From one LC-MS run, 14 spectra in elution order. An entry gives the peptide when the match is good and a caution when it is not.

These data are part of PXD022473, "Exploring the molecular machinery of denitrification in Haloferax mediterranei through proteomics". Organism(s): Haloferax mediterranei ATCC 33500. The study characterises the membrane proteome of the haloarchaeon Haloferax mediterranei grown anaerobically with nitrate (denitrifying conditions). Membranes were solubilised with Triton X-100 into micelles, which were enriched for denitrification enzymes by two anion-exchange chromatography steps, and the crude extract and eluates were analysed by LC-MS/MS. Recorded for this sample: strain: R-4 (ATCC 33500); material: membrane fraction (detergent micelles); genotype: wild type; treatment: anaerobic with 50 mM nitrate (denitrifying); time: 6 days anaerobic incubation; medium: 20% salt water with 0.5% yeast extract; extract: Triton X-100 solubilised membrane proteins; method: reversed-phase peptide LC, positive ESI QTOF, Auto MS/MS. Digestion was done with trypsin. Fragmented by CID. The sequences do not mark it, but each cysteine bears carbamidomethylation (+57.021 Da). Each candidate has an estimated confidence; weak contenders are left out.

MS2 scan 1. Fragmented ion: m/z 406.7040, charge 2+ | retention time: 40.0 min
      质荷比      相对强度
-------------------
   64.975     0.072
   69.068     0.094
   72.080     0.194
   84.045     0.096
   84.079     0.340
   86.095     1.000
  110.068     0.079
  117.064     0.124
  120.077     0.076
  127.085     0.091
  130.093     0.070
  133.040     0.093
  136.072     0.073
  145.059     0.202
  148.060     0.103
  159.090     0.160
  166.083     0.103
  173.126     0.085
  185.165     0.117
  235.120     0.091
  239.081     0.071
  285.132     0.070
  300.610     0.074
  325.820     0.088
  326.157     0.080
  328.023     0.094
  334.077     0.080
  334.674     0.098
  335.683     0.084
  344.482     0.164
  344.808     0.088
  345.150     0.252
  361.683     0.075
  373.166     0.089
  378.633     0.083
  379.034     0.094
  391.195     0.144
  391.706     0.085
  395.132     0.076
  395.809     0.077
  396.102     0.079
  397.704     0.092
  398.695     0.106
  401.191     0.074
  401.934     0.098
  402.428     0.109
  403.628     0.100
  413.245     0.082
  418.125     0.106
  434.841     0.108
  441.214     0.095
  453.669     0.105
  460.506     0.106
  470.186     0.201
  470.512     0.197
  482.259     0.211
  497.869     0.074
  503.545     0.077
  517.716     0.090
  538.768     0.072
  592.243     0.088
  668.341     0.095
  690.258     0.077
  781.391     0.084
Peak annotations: 482.259 y4, 668.341 y5, 334.674 y5^2, 145.059 b2, 326.157 y5-NH3^2, 117.064 a2, 84.079 K-NH3 immonium, 159.090 W immonium
Rank 1: GSWFTSK, probability 0.70

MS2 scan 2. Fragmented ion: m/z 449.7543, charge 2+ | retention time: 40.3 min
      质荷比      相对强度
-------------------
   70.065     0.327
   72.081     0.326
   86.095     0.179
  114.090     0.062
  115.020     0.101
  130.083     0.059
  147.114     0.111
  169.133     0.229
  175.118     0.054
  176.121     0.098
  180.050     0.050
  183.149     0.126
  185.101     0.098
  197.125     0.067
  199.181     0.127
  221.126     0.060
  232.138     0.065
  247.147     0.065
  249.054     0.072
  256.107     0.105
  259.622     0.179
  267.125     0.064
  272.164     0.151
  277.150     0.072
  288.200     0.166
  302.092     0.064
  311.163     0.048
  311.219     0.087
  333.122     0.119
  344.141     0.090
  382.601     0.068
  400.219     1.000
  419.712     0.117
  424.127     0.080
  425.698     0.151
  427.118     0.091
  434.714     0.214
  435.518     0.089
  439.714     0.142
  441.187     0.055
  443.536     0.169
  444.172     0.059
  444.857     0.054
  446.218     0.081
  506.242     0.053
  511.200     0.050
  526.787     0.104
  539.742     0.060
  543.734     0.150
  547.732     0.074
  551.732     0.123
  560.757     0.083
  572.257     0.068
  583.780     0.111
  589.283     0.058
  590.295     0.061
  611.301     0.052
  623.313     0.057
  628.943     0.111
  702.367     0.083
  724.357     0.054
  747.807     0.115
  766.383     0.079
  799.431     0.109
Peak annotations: 175.118 y1, 288.200 y2, 589.283 y5, 702.367 y6, 799.431 y7, 400.219 y7^2, 197.125 b2, 611.301 b6, 572.257 y5-NH3, 169.133 a2, 344.141 internal-DDI, 70.065 P immonium, 72.081 V immonium, 86.095 L/I immonium
Rank 1: VPIADDIR, probability 0.98

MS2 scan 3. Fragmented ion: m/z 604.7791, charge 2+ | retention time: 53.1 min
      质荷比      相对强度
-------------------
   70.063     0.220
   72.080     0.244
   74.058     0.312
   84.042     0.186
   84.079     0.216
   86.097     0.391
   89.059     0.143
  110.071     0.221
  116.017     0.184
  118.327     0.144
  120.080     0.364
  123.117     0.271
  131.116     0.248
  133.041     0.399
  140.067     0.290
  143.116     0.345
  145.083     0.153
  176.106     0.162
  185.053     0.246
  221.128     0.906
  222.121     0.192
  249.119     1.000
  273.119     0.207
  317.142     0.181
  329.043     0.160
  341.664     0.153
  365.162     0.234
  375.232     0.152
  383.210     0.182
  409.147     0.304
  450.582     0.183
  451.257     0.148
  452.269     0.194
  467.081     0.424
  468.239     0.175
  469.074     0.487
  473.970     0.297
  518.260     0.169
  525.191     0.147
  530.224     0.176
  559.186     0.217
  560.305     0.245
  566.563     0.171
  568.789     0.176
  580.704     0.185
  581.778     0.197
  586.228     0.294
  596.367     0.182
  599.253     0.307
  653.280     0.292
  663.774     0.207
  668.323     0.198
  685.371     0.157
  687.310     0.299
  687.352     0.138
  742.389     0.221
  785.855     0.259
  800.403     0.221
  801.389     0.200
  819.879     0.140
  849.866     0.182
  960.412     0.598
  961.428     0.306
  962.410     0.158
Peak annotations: 451.257 y3, 685.371 y5, 800.403 y6, 960.412 y7, 249.119 b2, 409.147 b3, 668.323 y5-NH3, 74.058 a1, 221.128 a2, 86.097 L/I immonium, 120.080 F immonium, 133.041 C(cam) immonium
Rank 1: TFCDYAYIR, probability 0.90

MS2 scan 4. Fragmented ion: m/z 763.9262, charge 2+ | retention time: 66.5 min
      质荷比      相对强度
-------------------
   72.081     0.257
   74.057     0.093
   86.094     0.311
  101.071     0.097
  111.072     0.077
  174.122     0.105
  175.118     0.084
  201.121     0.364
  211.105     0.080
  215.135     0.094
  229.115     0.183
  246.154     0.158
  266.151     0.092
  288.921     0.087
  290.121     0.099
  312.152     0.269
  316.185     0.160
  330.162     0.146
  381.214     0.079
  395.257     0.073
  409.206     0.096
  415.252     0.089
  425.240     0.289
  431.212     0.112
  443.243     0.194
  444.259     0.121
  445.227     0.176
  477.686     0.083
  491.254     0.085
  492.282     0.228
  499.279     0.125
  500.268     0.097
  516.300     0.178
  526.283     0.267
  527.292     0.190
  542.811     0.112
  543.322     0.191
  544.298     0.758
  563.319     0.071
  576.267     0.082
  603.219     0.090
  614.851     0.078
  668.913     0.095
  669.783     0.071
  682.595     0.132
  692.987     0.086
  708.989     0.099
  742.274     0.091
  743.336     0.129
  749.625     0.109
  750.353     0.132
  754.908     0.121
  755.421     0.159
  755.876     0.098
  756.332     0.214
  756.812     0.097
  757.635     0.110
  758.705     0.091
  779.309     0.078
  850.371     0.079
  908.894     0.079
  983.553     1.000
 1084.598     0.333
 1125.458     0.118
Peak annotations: 175.118 y1, 246.154 y2, 543.322 y5, 983.553 y9, 492.282 y9^2, 1084.598 y10, 542.811 y10^2, 229.115 b2, 330.162 b3, 443.243 b4, 544.298 b5, 211.105 b2-H2O, 312.152 b3-H2O, 425.240 b4-H2O, 526.283 b5-H2O, 201.121 a2, 415.252 a4, 516.300 a5, 754.908 parent-H2O^2, 755.421 parent-NH3^2, 316.185 internal-TLT, 72.081 V immonium, 86.094 L/I immonium
Rank 1: EVTLTPELTPTVAR, probability 0.99

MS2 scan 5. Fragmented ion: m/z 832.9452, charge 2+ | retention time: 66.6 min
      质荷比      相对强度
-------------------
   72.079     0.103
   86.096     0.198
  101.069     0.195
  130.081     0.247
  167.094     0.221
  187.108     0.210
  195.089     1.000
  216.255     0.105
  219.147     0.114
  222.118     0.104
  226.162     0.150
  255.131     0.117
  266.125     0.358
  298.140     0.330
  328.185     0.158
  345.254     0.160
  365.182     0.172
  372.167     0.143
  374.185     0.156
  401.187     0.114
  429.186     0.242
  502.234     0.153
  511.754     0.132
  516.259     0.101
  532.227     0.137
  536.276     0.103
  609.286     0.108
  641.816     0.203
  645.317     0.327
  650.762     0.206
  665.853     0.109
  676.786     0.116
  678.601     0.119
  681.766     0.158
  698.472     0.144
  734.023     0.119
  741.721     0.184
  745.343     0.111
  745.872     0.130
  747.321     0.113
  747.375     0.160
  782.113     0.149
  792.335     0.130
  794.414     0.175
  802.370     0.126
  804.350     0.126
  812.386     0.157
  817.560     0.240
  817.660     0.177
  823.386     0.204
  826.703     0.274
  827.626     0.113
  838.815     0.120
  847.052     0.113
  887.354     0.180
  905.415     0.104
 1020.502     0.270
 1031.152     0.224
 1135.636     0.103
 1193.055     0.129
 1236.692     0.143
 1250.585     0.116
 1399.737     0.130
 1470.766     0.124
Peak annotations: 345.254 y3, 1135.636 y10, 1236.692 y11, 1399.737 y12, 1470.766 y13, 195.089 b2, 266.125 b3, 429.186 b4, 167.094 a2, 372.167 internal-HAY, 72.079 V immonium, 86.096 L/I immonium
Rank 1: GHAYTSLFIDSQVVK, probability 0.90

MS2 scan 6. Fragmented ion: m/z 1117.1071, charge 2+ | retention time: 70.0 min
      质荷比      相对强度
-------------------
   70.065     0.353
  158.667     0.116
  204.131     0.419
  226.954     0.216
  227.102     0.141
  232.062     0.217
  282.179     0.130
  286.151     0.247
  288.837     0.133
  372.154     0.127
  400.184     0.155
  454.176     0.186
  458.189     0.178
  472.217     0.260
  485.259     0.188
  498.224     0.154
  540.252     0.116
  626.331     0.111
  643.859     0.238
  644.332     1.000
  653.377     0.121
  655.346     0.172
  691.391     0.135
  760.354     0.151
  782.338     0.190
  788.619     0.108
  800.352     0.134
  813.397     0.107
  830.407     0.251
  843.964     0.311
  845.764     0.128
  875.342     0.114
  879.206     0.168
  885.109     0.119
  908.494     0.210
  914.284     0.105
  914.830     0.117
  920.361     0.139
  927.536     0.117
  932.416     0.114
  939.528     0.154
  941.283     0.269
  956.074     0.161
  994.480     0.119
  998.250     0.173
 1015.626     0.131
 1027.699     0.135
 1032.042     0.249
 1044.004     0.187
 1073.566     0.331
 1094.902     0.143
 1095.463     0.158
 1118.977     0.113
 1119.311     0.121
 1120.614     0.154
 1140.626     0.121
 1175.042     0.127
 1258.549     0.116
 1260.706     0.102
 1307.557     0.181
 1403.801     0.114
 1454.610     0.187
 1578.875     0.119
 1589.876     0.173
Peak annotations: 204.131 y2, 644.332 y6, 830.407 y7, 1578.875 y14, 1032.042 y19^2, 655.346 b7, 908.494 b9, 1403.801 b14, 1589.876 b15, 843.964 b16^2, 626.331 y6-H2O, 813.397 y7-NH3, 643.859 b13-H2O^2, 282.179 internal-AIP, 540.252 internal-WPQQ, 70.065 P immonium
Rank 1: VAGENAIPRPVTVVWPQQSGK, probability 0.90

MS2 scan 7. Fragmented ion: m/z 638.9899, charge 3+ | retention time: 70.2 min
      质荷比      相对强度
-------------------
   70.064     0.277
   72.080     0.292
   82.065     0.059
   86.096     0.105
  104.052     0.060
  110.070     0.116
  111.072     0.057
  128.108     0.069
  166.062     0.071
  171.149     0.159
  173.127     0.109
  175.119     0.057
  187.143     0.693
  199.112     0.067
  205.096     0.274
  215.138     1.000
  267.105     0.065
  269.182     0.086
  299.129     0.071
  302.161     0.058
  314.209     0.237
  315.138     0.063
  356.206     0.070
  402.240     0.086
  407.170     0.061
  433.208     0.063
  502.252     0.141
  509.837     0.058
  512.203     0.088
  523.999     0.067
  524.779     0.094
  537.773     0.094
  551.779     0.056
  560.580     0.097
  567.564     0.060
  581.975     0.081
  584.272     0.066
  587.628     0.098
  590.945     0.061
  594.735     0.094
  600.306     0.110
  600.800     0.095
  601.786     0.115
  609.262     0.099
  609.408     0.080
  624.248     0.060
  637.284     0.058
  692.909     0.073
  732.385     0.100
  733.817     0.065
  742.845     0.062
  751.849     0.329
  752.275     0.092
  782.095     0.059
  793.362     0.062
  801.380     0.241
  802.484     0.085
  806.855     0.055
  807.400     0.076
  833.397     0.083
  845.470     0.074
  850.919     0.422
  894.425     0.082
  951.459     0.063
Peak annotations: 175.119 y1, 637.284 y5, 807.400 y7, 894.425 y8, 751.849 y14^2, 801.380 y15^2, 850.919 y16^2, 215.138 b2, 314.209 b3, 742.845 y14-H2O^2, 187.143 a2, 70.064 P immonium, 72.080 V immonium, 86.096 L/I immonium, 110.070 H immonium
Rank 1: TLVVSTDPAHSLGDAFER, probability 0.90

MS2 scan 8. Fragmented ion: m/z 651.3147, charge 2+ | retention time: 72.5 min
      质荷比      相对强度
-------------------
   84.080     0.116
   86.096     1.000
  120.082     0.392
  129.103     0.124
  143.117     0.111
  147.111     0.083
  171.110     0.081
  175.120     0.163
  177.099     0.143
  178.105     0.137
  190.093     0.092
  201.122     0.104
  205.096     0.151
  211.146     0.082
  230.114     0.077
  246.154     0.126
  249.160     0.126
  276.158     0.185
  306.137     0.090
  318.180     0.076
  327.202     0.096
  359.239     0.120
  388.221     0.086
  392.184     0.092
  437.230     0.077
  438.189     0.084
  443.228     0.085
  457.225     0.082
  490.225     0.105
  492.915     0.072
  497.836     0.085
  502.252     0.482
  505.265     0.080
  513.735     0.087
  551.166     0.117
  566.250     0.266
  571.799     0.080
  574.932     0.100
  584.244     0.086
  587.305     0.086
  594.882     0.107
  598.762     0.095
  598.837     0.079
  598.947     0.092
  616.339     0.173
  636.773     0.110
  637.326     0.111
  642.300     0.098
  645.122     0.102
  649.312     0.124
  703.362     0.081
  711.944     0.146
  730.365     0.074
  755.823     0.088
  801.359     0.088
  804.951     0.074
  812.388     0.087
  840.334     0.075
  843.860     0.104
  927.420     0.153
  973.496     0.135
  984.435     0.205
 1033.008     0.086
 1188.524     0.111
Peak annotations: 147.111 y1, 276.158 y2, 502.252 y4, 649.312 y5, 812.388 y6, 927.420 y7, 984.435 y8, 566.250 y9^2, 1188.524 y10, 171.110 b2, 318.180 b3, 490.225 b5, 129.103 y1-H2O, 143.117 a2, 642.300 parent-H2O^2, 205.096 internal-GF, 84.080 K-NH3 immonium, 86.096 L/I immonium, 120.082 F immonium
Rank 1: LGFGDYFPEEK, probability 0.90

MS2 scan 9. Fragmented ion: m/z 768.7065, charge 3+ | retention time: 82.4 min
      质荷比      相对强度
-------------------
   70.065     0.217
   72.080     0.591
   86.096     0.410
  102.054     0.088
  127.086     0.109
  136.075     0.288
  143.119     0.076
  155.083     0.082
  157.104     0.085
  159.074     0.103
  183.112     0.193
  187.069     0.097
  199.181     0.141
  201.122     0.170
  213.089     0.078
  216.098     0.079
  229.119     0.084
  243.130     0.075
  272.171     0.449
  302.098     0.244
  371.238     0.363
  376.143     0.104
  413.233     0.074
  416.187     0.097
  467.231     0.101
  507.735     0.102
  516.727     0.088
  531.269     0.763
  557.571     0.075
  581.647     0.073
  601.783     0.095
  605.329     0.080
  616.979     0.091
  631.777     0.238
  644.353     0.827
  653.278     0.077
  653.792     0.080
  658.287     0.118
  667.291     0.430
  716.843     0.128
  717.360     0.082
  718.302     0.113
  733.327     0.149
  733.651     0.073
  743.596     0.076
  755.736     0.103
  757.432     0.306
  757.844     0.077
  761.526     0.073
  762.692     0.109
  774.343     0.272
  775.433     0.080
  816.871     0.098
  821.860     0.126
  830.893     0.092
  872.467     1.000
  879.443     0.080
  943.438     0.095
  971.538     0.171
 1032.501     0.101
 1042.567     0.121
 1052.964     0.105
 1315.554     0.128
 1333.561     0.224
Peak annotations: 272.171 y2, 371.238 y3, 531.269 y4, 644.353 y5, 757.432 y6, 872.467 y7, 971.538 y8, 1042.567 y9, 631.777 b11^2, 1333.561 b12, 667.291 b12^2, 774.343 b14^2, 830.893 b15^2, 213.089 b2-H2O, 943.438 b8-H2O, 507.735 b9-H2O^2, 1315.554 b12-H2O, 658.287 b12-H2O^2, 821.860 b15-H2O^2, 102.054 a1, 762.692 parent-H2O^3, 127.086 internal-GP-CO, 155.083 internal-GP, 201.122 internal-DI-CO, 229.119 internal-DI, 302.098 internal-ADD, 70.065 P immonium, 72.080 V immonium, 86.096 L/I immonium, 136.075 Y immonium
Rank 1: ETYIHGPYADDAVDILCVPR, probability 0.90

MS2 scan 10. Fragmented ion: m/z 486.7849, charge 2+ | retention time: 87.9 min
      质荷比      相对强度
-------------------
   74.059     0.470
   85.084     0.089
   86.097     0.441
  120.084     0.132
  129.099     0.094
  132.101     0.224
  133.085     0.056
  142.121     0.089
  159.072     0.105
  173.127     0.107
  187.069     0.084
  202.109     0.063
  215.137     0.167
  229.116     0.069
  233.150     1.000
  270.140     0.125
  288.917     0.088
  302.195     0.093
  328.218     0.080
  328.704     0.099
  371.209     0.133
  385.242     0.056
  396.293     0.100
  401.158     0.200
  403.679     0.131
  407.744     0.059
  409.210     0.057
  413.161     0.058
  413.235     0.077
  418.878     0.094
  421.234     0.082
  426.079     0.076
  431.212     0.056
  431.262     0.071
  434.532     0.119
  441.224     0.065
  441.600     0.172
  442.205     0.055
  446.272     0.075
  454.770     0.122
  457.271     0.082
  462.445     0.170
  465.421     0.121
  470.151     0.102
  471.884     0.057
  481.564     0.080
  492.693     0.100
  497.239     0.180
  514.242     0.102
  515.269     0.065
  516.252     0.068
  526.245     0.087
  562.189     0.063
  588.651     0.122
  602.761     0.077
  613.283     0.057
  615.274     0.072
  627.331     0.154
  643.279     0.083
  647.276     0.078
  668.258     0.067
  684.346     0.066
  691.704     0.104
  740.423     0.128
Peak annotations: 132.101 y1, 233.150 y2, 627.331 b6, 740.423 b7, 215.137 y2-H2O, 328.218 y3-H2O, 74.059 T immonium, 86.097 L/I immonium
Rank 1: IIDVDAITL, probability 0.90

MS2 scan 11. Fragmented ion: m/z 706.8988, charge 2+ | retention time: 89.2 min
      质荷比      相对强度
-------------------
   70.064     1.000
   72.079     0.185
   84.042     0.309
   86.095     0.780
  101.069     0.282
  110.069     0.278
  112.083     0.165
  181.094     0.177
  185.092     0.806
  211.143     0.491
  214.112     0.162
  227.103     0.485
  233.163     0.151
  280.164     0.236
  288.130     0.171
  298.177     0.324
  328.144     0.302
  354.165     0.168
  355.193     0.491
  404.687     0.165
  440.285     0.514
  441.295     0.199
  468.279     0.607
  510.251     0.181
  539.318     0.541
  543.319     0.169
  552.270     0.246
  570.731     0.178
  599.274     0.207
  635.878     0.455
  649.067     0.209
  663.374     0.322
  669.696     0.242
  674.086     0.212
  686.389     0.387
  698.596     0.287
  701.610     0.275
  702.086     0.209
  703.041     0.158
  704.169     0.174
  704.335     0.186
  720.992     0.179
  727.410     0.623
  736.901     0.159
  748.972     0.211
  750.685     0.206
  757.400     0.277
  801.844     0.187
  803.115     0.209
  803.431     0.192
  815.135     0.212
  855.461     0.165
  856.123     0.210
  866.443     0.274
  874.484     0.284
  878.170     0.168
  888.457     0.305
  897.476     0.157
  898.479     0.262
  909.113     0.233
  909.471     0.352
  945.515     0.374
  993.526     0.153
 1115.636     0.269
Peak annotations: 727.410 y6, 874.484 y7, 945.515 y8, 1115.636 y10, 663.374 y12^2, 185.092 b2, 298.177 b3, 355.193 b4, 468.279 b5, 539.318 b6, 686.389 b7, 280.164 b3-H2O, 993.526 b10-H2O, 440.285 a5, 70.064 P immonium, 72.079 V immonium, 86.095 L/I immonium
Rank 1: SPIGLAFPEVNLR, probability 0.99

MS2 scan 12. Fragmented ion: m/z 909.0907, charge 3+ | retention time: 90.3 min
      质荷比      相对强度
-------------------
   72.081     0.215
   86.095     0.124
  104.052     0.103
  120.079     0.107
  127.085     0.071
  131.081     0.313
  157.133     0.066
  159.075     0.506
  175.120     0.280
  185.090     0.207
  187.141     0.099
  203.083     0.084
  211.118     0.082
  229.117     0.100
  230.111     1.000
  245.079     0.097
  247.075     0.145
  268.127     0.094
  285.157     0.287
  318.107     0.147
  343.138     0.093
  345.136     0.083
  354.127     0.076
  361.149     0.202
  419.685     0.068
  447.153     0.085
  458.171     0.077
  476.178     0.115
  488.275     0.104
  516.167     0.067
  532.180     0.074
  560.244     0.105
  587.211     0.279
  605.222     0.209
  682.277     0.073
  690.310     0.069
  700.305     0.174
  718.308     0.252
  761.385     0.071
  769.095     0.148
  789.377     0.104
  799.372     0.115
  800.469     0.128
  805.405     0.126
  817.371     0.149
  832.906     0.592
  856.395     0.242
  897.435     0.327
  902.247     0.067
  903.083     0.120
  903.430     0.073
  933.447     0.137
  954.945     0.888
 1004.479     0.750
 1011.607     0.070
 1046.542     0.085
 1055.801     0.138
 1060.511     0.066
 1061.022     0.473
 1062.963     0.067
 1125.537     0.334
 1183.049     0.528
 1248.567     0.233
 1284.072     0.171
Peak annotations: 175.120 y1, 488.275 y4, 933.447 y8, 1046.542 y9, 832.906 y15^2, 897.435 y16^2, 954.945 y17^2, 1004.479 y18^2, 1061.022 y19^2, 1125.537 y20^2, 1183.049 y21^2, 1248.567 y22^2, 1284.072 y23^2, 856.395 y23^3, 159.075 b2, 230.111 b3, 361.149 b4, 476.178 b5, 605.222 b6, 718.308 b7, 817.371 b8, 343.138 b4-H2O, 458.171 b5-H2O, 587.211 b6-H2O, 700.305 b7-H2O, 799.372 b8-H2O, 131.081 a2, 690.310 a7, 789.377 a8, 903.083 parent-H2O^3, 903.430 parent-NH3^3, 203.083 internal-AM, 229.117 internal-EV, 247.075 internal-MD, 447.153 internal-AMDE, 72.081 V immonium, 86.095 L/I immonium, 104.052 M immonium, 120.079 F immonium
Rank 1: SAAMDELVDEGAFDEVLSDKDAIER, probability 0.99

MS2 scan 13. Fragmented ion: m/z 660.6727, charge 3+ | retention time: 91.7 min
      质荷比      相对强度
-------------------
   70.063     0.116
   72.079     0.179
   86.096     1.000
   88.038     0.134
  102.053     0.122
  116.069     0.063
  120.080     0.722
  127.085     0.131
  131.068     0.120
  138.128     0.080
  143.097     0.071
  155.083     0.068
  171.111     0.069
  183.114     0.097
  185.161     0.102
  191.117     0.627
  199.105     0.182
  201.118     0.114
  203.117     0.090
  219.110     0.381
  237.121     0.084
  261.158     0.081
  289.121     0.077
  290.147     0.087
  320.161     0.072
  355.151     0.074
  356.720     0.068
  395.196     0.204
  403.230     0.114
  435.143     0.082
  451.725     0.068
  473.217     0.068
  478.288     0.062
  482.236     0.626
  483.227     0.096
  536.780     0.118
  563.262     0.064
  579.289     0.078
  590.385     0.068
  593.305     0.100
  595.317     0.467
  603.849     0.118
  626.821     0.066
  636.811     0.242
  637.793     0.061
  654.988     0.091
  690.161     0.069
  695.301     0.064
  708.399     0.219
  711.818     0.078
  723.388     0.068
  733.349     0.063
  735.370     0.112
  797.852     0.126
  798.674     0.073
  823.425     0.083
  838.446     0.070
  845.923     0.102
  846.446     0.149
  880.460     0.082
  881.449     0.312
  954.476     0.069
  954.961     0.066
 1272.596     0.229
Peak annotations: 395.196 y3, 482.236 y4, 595.317 y5, 708.399 y6, 823.425 y7, 880.460 y8, 845.923 y15^2, 881.449 y16^2, 954.961 y17^2, 219.110 b2, 290.147 b3, 403.230 b4, 838.446 b8, 579.289 b11^2, 1272.596 b12, 636.811 b12^2, 563.262 y10-NH3^2, 191.117 a2, 654.988 parent-NH3^3, 86.096 L/I immonium, 88.038 D immonium, 120.080 F immonium
Rank 1: AFALIHGQDFGDILSGYR, probability 0.99

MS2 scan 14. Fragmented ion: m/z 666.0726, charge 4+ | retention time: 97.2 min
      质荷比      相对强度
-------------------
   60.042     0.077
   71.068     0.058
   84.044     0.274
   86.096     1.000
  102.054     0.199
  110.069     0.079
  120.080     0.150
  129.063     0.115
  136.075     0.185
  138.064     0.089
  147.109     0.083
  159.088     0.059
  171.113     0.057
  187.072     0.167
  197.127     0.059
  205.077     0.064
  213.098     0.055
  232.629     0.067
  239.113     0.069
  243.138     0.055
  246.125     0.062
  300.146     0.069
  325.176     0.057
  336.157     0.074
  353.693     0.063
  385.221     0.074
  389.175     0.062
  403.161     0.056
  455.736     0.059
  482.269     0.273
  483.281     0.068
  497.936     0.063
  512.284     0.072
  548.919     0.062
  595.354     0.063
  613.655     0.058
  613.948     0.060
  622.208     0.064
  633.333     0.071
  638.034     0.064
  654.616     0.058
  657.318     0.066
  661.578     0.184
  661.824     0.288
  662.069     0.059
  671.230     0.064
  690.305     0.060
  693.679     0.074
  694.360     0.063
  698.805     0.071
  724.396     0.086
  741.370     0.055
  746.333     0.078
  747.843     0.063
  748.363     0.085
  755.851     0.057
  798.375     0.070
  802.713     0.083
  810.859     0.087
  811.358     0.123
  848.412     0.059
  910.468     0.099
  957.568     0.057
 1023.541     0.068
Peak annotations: 385.221 y3, 482.269 y4, 595.354 y5, 724.396 y6, 910.468 y8, 455.736 y8^2, 1023.541 y9, 512.284 y9^2, 633.333 y11^2, 693.679 y17^3, 811.358 b6, 698.805 b10^2, 353.693 y6-H2O^2, 848.412 y14-H2O^2, 239.113 b2-H2O, 403.161 b3-NH3, 746.333 b11-H2O^2, 810.859 b12-H2O^2, 661.578 parent-H2O^4, 661.824 parent-NH3^4, 171.113 internal-LG, 187.072 internal-GE, 84.044 E-H2O immonium, 86.096 L/I immonium, 102.054 E immonium, 110.069 H immonium, 120.080 F immonium, 136.075 Y immonium, 662.069 parent-NH3^4 M+1
Rank 1: QQYYIDHDWFLELGEELPTHK, probability 0.90